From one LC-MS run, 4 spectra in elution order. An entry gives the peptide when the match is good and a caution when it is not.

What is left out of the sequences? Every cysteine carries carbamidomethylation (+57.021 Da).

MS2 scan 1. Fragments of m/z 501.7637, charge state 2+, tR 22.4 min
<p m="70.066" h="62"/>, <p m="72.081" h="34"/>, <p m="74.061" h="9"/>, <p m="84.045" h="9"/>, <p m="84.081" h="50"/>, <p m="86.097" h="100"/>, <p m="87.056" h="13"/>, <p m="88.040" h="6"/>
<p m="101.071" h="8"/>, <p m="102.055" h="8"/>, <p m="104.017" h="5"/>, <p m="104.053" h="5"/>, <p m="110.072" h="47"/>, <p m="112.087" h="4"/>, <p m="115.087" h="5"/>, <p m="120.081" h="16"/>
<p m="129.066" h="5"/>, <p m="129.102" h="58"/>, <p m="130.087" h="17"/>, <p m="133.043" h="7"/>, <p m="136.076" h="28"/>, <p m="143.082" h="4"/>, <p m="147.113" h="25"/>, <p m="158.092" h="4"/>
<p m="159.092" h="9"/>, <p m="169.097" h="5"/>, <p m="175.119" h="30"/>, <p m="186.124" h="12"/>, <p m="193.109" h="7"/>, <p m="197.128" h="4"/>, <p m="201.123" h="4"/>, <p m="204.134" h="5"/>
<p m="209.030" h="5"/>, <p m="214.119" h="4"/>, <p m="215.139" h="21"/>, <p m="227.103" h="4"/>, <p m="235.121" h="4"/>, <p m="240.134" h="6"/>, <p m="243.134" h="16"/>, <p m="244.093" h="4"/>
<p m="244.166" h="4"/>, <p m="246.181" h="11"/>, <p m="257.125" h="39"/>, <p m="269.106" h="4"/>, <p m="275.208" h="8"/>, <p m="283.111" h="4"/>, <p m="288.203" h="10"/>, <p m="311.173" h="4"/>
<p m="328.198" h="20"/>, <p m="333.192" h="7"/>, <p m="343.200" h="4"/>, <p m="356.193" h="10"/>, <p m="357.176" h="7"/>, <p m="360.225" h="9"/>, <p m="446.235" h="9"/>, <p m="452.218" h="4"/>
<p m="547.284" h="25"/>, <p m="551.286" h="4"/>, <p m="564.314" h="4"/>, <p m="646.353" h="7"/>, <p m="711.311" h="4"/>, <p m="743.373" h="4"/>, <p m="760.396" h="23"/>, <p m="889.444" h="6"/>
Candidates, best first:
  IENVTGVDR (prob. 95%)
Mods: none; Matched intensity: 37%
Marked peaks:
<p m="70.066" h="62"/> none, <p m="72.081" h="34"/> immonium V, <p m="74.061" h="9"/> immonium T, <p m="84.045" h="9"/> immonium E-H2O, <p m="84.081" h="50"/> none, <p m="86.097" h="100"/> immonium L/I, <p m="87.056" h="13"/> immonium N, <p m="88.040" h="6"/> immonium D
<p m="101.071" h="8"/> none, <p m="102.055" h="8"/> immonium E, <p m="104.017" h="5"/> none, <p m="104.053" h="5"/> none, <p m="110.072" h="47"/> none, <p m="112.087" h="4"/> immonium R-NH3, <p m="115.087" h="5"/> none, <p m="120.081" h="16"/> none
<p m="129.066" h="5"/> none, <p m="129.102" h="58"/> none, <p m="130.087" h="17"/> none, <p m="133.043" h="7"/> none, <p m="136.076" h="28"/> none, <p m="143.082" h="4"/> none, <p m="147.113" h="25"/> none, <p m="158.092" h="4"/> y1-NH3+
<p m="159.092" h="9"/> none, <p m="169.097" h="5"/> none, <p m="175.119" h="30"/> y1+, <p m="186.124" h="12"/> none, <p m="193.109" h="7"/> none, <p m="197.128" h="4"/> none, <p m="201.123" h="4"/> none, <p m="204.134" h="5"/> none
<p m="209.030" h="5"/> none, <p m="214.119" h="4"/> none, <p m="215.139" h="21"/> a2+, <p m="227.103" h="4"/> none, <p m="235.121" h="4"/> none, <p m="240.134" h="6"/> none, <p m="243.134" h="16"/> b2+, <p m="244.093" h="4"/> none
<p m="244.166" h="4"/> none, <p m="246.181" h="11"/> none, <p m="257.125" h="39"/> none, <p m="269.106" h="4"/> none, <p m="275.208" h="8"/> none, <p m="283.111" h="4"/> none, <p m="288.203" h="10"/> none, <p m="311.173" h="4"/> none
<p m="328.198" h="20"/> none, <p m="333.192" h="7"/> none, <p m="343.200" h="4"/> none, <p m="356.193" h="10"/> none, <p m="357.176" h="7"/> b3+, <p m="360.225" h="9"/> none, <p m="446.235" h="9"/> y4+, <p m="452.218" h="4"/> none
<p m="547.284" h="25"/> y5+, <p m="551.286" h="4"/> none, <p m="564.314" h="4"/> none, <p m="646.353" h="7"/> y6+, <p m="711.311" h="4"/> none, <p m="743.373" h="4"/> y7-NH3+, <p m="760.396" h="23"/> y7+, <p m="889.444" h="6"/> y8+

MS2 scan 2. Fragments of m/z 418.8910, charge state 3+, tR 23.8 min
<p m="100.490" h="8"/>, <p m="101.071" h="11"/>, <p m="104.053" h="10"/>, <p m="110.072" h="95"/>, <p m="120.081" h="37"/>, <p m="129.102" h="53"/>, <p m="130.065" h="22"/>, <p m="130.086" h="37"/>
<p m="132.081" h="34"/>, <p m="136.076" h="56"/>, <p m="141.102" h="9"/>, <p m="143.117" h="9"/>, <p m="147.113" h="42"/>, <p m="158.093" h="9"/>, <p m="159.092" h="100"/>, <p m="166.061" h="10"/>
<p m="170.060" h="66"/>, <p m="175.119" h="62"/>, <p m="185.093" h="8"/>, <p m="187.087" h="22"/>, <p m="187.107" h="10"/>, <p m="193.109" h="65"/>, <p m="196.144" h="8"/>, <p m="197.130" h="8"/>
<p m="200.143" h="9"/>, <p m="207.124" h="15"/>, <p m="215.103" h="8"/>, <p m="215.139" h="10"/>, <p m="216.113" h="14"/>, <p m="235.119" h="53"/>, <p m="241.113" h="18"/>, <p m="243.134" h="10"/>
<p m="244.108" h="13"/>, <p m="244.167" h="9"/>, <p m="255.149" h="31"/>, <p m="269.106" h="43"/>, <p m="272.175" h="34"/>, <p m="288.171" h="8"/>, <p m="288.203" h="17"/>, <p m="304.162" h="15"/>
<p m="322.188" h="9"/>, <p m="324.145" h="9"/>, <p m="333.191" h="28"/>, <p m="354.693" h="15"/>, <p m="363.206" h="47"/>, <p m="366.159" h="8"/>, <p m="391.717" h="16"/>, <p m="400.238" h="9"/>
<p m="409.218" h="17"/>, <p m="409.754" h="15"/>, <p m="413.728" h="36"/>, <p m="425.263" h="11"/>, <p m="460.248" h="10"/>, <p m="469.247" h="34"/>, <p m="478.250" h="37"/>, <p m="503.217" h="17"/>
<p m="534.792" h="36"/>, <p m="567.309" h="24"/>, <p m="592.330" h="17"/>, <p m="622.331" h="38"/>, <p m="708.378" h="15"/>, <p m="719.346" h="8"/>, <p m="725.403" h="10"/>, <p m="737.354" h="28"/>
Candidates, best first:
  WIETPAERPR (prob. 98%)
Mods: none; Matched intensity: 29%
Marked peaks:
<p m="100.490" h="8"/> none, <p m="101.071" h="11"/> none, <p m="104.053" h="10"/> none, <p m="110.072" h="95"/> none, <p m="120.081" h="37"/> none, <p m="129.102" h="53"/> none, <p m="130.065" h="22"/> none, <p m="130.086" h="37"/> none
<p m="132.081" h="34"/> none, <p m="136.076" h="56"/> none, <p m="141.102" h="9"/> none, <p m="143.117" h="9"/> none, <p m="147.113" h="42"/> none, <p m="158.093" h="9"/> y1-NH3+, <p m="159.092" h="100"/> immonium W, <p m="166.061" h="10"/> none
<p m="170.060" h="66"/> none, <p m="175.119" h="62"/> y1+, <p m="185.093" h="8"/> none, <p m="187.087" h="22"/> none, <p m="187.107" h="10"/> none, <p m="193.109" h="65"/> none, <p m="196.144" h="8"/> none, <p m="197.130" h="8"/> none
<p m="200.143" h="9"/> none, <p m="207.124" h="15"/> none, <p m="215.103" h="8"/> none, <p m="215.139" h="10"/> none, <p m="216.113" h="14"/> none, <p m="235.119" h="53"/> none, <p m="241.113" h="18"/> none, <p m="243.134" h="10"/> none
<p m="244.108" h="13"/> none, <p m="244.167" h="9"/> none, <p m="255.149" h="31"/> y2-NH3+, <p m="269.106" h="43"/> none, <p m="272.175" h="34"/> y2+, <p m="288.171" h="8"/> none, <p m="288.203" h="17"/> none, <p m="304.162" h="15"/> none
<p m="322.188" h="9"/> none, <p m="324.145" h="9"/> none, <p m="333.191" h="28"/> none, <p m="354.693" h="15"/> y6-NH3++, <p m="363.206" h="47"/> y6++, <p m="366.159" h="8"/> none, <p m="391.717" h="16"/> none, <p m="400.238" h="9"/> none
<p m="409.218" h="17"/> none, <p m="409.754" h="15"/> none, <p m="413.728" h="36"/> y7++, <p m="425.263" h="11"/> none, <p m="460.248" h="10"/> none, <p m="469.247" h="34"/> y8-H2O++, <p m="478.250" h="37"/> y8++, <p m="503.217" h="17"/> none
<p m="534.792" h="36"/> y9++, <p m="567.309" h="24"/> none, <p m="592.330" h="17"/> none, <p m="622.331" h="38"/> none, <p m="708.378" h="15"/> y6-NH3+, <p m="719.346" h="8"/> none, <p m="725.403" h="10"/> y6+, <p m="737.354" h="28"/> none

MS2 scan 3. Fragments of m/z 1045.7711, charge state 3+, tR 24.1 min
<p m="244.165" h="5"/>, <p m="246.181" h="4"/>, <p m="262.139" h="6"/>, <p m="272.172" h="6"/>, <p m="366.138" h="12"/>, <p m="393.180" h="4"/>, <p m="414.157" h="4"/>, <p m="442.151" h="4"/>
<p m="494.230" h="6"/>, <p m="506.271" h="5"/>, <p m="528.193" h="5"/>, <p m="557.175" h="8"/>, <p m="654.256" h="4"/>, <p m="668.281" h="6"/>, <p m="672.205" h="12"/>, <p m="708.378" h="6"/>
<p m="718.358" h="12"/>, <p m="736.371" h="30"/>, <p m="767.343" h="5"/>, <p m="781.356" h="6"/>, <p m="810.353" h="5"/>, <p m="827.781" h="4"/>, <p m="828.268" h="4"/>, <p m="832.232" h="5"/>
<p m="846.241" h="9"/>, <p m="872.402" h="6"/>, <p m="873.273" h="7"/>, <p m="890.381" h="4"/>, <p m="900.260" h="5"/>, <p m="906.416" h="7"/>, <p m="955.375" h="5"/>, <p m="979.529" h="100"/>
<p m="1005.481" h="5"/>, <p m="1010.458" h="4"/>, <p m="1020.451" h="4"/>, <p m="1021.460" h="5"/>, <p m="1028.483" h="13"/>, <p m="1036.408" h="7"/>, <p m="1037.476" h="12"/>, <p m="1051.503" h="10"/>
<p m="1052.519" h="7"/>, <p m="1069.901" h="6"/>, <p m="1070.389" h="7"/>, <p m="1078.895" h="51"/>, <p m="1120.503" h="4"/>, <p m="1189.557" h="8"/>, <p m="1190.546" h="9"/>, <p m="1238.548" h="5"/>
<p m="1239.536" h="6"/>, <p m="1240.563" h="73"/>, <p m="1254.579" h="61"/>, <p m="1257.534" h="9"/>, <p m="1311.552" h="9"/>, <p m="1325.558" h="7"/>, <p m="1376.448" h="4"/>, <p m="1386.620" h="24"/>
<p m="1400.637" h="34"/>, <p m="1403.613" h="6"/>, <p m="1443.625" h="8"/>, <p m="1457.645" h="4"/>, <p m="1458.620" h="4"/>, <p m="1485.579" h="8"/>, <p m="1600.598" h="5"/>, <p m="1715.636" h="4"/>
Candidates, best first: none found

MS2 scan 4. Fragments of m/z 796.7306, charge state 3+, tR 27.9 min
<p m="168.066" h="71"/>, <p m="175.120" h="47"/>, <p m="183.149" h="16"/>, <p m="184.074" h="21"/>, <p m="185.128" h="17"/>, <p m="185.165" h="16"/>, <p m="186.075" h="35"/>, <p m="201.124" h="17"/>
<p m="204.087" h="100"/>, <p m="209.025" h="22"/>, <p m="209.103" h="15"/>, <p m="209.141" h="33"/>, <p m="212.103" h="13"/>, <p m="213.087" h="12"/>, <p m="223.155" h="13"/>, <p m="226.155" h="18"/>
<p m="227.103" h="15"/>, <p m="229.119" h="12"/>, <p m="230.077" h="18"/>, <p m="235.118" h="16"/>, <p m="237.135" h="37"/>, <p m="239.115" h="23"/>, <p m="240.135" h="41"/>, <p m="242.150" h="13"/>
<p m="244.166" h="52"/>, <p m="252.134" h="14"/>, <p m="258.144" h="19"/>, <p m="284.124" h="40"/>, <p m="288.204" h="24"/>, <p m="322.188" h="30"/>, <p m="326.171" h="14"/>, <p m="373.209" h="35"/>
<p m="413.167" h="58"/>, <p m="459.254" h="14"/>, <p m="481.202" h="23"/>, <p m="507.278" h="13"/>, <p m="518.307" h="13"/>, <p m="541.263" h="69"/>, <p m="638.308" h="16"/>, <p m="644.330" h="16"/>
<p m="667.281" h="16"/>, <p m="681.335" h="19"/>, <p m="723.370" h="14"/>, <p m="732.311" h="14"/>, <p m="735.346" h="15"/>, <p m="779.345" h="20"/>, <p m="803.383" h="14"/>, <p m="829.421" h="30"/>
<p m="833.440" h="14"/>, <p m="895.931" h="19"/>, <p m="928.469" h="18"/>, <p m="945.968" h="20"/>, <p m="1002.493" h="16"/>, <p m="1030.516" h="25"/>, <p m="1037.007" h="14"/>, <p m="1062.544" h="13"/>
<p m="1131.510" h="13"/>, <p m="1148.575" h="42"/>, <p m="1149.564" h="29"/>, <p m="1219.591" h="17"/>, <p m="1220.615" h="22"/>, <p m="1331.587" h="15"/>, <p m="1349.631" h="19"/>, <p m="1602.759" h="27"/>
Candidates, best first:
  ALMDAGVKPEEVGYVNAHATSTK (prob. 85%)
  something unlisted (prob. 15%)
Mods: none; Matched intensity: 11%
Marked peaks:
<p m="168.066" h="71"/> none, <p m="175.120" h="47"/> none, <p m="183.149" h="16"/> none, <p m="184.074" h="21"/> none, <p m="185.128" h="17"/> b2+, <p m="185.165" h="16"/> none, <p m="186.075" h="35"/> none, <p m="201.124" h="17"/> none
<p m="204.087" h="100"/> none, <p m="209.025" h="22"/> none, <p m="209.103" h="15"/> none, <p m="209.141" h="33"/> none, <p m="212.103" h="13"/> none, <p m="213.087" h="12"/> none, <p m="223.155" h="13"/> none, <p m="226.155" h="18"/> none
<p m="227.103" h="15"/> none, <p m="229.119" h="12"/> none, <p m="230.077" h="18"/> none, <p m="235.118" h="16"/> none, <p m="237.135" h="37"/> none, <p m="239.115" h="23"/> none, <p m="240.135" h="41"/> none, <p m="242.150" h="13"/> none
<p m="244.166" h="52"/> none, <p m="252.134" h="14"/> none, <p m="258.144" h="19"/> none, <p m="284.124" h="40"/> none, <p m="288.204" h="24"/> none, <p m="322.188" h="30"/> none, <p m="326.171" h="14"/> none, <p m="373.209" h="35"/> none
<p m="413.167" h="58"/> none, <p m="459.254" h="14"/> none, <p m="481.202" h="23"/> none, <p m="507.278" h="13"/> y5+, <p m="518.307" h="13"/> none, <p m="541.263" h="69"/> none, <p m="638.308" h="16"/> none, <p m="644.330" h="16"/> y6+
<p m="667.281" h="16"/> none, <p m="681.335" h="19"/> none, <p m="723.370" h="14"/> none, <p m="732.311" h="14"/> none, <p m="735.346" h="15"/> none, <p m="779.345" h="20"/> none, <p m="803.383" h="14"/> none, <p m="829.421" h="30"/> y8+
<p m="833.440" h="14"/> none, <p m="895.931" h="19"/> none, <p m="928.469" h="18"/> y9+, <p m="945.968" h="20"/> none, <p m="1002.493" h="16"/> none, <p m="1030.516" h="25"/> none, <p m="1037.007" h="14"/> y20++, <p m="1062.544" h="13"/> none
<p m="1131.510" h="13"/> none, <p m="1148.575" h="42"/> y11+, <p m="1149.564" h="29"/> none, <p m="1219.591" h="17"/> none, <p m="1220.615" h="22"/> none, <p m="1331.587" h="15"/> none, <p m="1349.631" h="19"/> none, <p m="1602.759" h="27"/> y15+

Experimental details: Organism: Trichuris suis. Digestion: trypsin. Spectra were acquired on Q Exactive.